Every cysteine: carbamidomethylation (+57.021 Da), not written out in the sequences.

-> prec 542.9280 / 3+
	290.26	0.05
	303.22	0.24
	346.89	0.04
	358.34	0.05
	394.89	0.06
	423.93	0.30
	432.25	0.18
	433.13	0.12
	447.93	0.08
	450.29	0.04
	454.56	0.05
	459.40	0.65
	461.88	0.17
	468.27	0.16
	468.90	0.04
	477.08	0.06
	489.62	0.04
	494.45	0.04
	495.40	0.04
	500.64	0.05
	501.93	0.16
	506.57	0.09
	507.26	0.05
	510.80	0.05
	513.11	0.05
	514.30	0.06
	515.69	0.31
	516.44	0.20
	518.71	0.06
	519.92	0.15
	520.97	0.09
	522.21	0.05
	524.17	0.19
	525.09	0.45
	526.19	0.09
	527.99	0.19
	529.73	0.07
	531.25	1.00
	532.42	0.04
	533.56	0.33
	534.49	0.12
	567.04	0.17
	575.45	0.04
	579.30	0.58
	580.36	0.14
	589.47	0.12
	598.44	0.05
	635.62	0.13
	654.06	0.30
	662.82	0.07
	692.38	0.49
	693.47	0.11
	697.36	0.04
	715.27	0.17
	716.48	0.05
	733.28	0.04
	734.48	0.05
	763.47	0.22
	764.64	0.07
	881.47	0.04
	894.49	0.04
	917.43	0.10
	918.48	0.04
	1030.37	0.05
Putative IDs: {"EDIHTHMAIFEQR": "99%"}
Modified residues: none
Precursor mass error: +0.1 ppm
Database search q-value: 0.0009
Source protein: Ribosomal RNA-processing protein 7 (RRP7, P25368)
Protein positions: 182-194
Measured neutral mass: 1625.762 Da
Residues whose order the peaks leave open: E1-D2, Q12-R13
Peak annotations: 303.22 = y2+; 423.93 = b7-H2O++ or y10+++; 432.25 = y3+; 447.93 = y7++; 459.40 = b8-H2O++; 461.88 = y11+++; 468.27 = b8++; 516.44 = y8++; 525.09 = b9++; 567.04 = y9++; 579.30 = y4+; 580.36 = y4+ isotope; 589.47 = b10-H2O++; 598.44 = b10++; 635.62 = y10++; 654.06 = b11-H2O++; 662.82 = b11++; 692.38 = y5+; 693.47 = y5+ isotope; 733.28 = b6+; 763.47 = y6+; 764.64 = y6+ isotope; 894.49 = y7+; 917.43 = b8-H2O+; 918.48 = b8-H2O+ isotope

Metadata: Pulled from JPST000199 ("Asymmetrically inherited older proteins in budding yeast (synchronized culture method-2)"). Species: Saccharomyces cerevisiae. Sample details: run type: fraction series; material: mother cells; time: one synchronized cell cycle from virgin G1 cells; fraction: 8. Digestion of the proteins employed trypsin. Data acquired on LTQ Orbitrap. Low-resolution MS/MS; allow 0.5 m/z on fragment masses.